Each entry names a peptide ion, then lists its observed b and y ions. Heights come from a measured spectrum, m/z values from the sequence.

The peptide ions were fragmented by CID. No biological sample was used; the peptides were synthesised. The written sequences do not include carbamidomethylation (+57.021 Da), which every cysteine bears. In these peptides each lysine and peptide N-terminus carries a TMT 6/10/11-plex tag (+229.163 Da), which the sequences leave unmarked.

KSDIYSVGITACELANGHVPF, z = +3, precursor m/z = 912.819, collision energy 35
395.247 7 b3(2+)
451.789 1 b4(2+)
533.321 4 b5(2+)
556.288 3 y5
572.266 1 y10(2+)
576.837 7 b6(2+)
587.428 3 b1
626.371 8 b7(2+)
654.882 13 b8(2+)
658.309 3 y12(2+)
670.331 3 y6
674.460 13 b2
711.424 20 b9(2+)
714.851 1 y13(2+)
741.368 4 y7
743.361 3 y14(2+)
761.948 11 b10(2+)
789.487 5 b3
792.896 100 y15(2+)
797.466 7 b11(2+)
836.412 5 y16(2+)
854.452 3 y8
877.482 9 b12(2+)
942.003 13 b13(2+)
983.495 1 y9
998.545 16 b14(2+)
1034.063 18 b15(2+)
1065.635 3 b5
1075.515 1 y20(2+)
1091.085 7 b16(2+)
1119.596 16 b17(2+)
1143.525 5 y10
1152.667 1 b6
1188.125 12 b18(2+)
1214.562 4 y11
1237.659 29 b19(2+)
1251.735 3 b7
1308.756 1 b8
1315.610 4 y12
1421.840 1 b9
1485.715 3 y14

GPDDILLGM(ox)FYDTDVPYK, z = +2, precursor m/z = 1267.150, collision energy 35
376.276 8 y1
499.271 27 b3
539.339 5 y2
614.298 58 b4
636.392 100 y3
727.382 17 b5
735.460 77 y4
840.466 29 b6
850.487 7 y5
951.535 41 y6
953.551 42 b7
1010.572 13 b8
1066.562 10 y7
1157.607 9 b9
1229.625 8 y8
1304.676 5 b10
1376.694 11 y9
1467.739 5 b11
1523.729 3 y10
1580.750 14 y11
1582.766 24 b12
1683.814 2 b13
1693.834 7 y12
1798.841 33 b14
1806.919 5 y13
1897.909 27 b15
1920.003 10 y14

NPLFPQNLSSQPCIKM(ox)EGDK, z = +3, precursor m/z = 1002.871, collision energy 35
344.213 17 b1
376.276 28 y1
548.324 6 y3
554.350 22 b3
701.418 67 b4
926.530 6 b6
927.479 17 y12(2+)
984.021 11 y13(2+)
1040.573 11 b7
1092.106 11 b15(2+)
1153.657 100 b8
1227.132 22 y17(2+)
1230.145 11 b17(2+)
1316.169 61 b19(2+)
1332.200 50 y19(2+)
1455.779 17 b11
1551.828 17 y9
1552.832 11 b12